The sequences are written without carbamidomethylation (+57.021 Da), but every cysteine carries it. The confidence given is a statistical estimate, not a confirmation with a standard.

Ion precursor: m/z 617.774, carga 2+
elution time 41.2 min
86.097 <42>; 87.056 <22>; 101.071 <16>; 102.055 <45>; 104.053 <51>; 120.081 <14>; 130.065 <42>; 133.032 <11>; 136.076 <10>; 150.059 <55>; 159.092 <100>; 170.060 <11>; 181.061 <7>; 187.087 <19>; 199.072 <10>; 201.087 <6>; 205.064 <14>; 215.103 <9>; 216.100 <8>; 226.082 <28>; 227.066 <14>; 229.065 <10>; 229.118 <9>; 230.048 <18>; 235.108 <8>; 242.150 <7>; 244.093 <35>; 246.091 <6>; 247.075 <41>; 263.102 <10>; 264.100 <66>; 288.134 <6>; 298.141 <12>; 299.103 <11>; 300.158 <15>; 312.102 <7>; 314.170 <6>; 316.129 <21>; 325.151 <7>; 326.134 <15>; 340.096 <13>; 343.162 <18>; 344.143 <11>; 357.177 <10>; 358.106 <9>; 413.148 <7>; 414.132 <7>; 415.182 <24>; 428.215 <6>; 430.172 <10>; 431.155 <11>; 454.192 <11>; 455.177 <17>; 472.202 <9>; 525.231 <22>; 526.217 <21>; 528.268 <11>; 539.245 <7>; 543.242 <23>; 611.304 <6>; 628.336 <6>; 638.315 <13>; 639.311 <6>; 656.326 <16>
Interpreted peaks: 150.059 y1 | 264.100 y2 | 244.093 b2 | 343.162 b3 | 472.202 b4 | 543.242 b5 | 656.326 b6 | 246.091 y2-H2O | 247.075 y2-NH3 | 226.082 b2-H2O | 227.066 b2-NH3 | 325.151 b3-H2O | 326.134 b3-NH3 | 454.192 b4-H2O | 455.177 b4-NH3 | 525.231 b5-H2O | 526.217 b5-NH3 | 638.315 b6-H2O | 101.071 a1 | 216.100 a2 | 628.336 a6 | 201.087 int(EA) | 215.103 int(DV) | 229.118 int(VE) | 288.134 int(WE-CO) | 300.158 int(VEA) | 314.170 int(EAL) | 316.129 int(WE) | 344.143 int(DVE) | 415.182 int(DVEA) | 430.172 int(WEN) | 86.097 imm. L/I | 87.056 imm. N | 102.055 imm. E | 104.053 imm. M | 159.092 imm. W
Peptide: QDVEALWENM
Est. probability: 99%
Bond coverage: 7 of 9
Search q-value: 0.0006
Protein match: Multifunctional protein CAD (CAD, P27708)
Species: Homo sapiens
Neutral mass: 1233.533 Da
Peptide ends: one end was not made by the enzyme

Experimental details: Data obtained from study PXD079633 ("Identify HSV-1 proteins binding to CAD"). Taxon: Homo sapiens. Sample conditions: strain: HEK293T; material: cell lysate; genotype: overexpression of Flag-tagged CAD; treatment: HSV-1 infection. The protease here was trypsin. Setup: Q Exactive, HCD.